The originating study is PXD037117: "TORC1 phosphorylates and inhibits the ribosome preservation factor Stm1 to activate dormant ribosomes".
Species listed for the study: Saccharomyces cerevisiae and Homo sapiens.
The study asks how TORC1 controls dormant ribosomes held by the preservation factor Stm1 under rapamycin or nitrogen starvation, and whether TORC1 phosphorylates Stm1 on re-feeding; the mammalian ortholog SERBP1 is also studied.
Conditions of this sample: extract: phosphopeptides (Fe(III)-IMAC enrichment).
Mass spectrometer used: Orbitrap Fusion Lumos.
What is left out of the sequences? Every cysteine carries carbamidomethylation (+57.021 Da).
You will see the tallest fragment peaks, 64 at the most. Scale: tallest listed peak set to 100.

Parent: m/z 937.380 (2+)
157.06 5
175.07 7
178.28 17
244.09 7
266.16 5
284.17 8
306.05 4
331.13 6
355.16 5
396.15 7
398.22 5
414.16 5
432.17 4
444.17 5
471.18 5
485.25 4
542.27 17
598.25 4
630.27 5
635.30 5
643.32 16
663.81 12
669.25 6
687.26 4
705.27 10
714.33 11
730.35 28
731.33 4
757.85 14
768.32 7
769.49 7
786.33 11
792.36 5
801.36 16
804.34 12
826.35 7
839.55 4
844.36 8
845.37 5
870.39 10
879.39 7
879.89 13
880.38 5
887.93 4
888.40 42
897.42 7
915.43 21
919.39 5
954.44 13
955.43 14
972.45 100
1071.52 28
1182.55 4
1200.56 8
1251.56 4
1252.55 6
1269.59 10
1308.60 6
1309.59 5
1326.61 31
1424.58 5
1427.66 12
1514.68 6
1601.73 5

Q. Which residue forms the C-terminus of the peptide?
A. Lysine, symbol K.

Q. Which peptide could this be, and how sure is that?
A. SSSSTGS[Phospho]EVGGQSTGSNHK
Match confidence: 99%
Lower-ranked matches: n/a

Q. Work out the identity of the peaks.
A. 157.06 -> b2-H2O, 175.07 -> b2, 244.09 -> b3-H2O, 266.16 -> y2-H2O, 284.17 -> y2, 331.13 -> b4-H2O, 398.22 -> y3, 432.17 -> b5-H2O, 485.25 -> y4, 542.27 -> y5, 643.32 -> y6, 663.81 -> y14-H3PO4++, 705.27 -> b8-H3PO4, 714.33 -> y15-H3PO4++, 730.35 -> y7, 757.85 -> y16-H3PO4++, 801.36 -> y17-H3PO4++, 804.34 -> b9-H3PO4, 888.40 -> prec-H3PO4++, 897.42 -> y9-H2O, 915.43 -> y9, 954.44 -> y10-H2O, 955.43 -> y10-NH3, 972.45 -> y10, 1071.52 -> y11, 1182.55 -> y12-H2O, 1200.56 -> y12, 1269.59 -> y13-H3PO4, 1326.61 -> y14-H3PO4, 1424.58 -> y14, 1427.66 -> y15-H3PO4, 1514.68 -> y16-H3PO4, 1601.73 -> y17-H3PO4